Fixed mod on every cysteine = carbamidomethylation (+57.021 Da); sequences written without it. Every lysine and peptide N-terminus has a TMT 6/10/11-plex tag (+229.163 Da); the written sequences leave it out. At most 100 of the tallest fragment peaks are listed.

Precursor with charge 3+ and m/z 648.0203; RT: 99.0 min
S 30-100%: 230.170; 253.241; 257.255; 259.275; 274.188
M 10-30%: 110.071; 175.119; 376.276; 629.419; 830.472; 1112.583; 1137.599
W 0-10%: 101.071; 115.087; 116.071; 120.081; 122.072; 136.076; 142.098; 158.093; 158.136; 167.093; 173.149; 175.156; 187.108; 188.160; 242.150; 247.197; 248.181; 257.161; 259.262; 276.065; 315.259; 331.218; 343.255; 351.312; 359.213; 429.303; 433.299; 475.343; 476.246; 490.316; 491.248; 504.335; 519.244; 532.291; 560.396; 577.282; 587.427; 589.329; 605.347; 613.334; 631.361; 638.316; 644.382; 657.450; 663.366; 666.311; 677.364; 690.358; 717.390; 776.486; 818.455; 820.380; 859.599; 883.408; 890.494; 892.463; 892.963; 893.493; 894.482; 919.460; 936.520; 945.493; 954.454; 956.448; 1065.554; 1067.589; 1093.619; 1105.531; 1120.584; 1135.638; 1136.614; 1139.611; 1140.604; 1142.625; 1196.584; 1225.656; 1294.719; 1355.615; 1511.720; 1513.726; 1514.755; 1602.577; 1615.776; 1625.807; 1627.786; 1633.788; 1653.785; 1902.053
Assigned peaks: 101.071 immonium Q, 136.076 immonium Y, 158.093 y1-NH3, 175.119 y1, 230.170 tag ion, 257.161 y2-NH3, 274.188 y2, 476.246 y4, 587.427 b1, 589.329 y5, 613.334 b6++, 677.364 b7++, 717.390 y6, 830.472 y7, 945.493 y8, 1105.531 y9, 1112.583 b5, 1225.656 b6, 1355.615 y11
Best candidate: KSYCDLQISDVR
Conf.: 99%
Also possible: nothing close
Formula: C78[13C]8H142N20[15N]2O26S
Theoretical neutral mass: 1941.0395 Da
Error: -0.2 ppm
Cleavages seen: 9 of 11
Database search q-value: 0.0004
From protein: Coatomer subunit delta (MGAL_10B042941, A0A8B6E248)
Position in protein: 496-507
Taxon: Mytilus galloprovincialis
Measured neutral mass: 1941.039 Da

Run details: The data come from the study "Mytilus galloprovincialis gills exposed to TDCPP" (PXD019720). The origin of the sample is Mytilus galloprovincialis. The sample: run type: fraction series; material: gills; mixed conditions: control, solvent control (acetone) and TDCPP 10 µg/L at 7 and 28 days; extract: high pH reversed-phase peptide fraction; fraction: fraction 5. The protease used was trypsin. The spectra were recorded on LTQ Orbitrap Elite.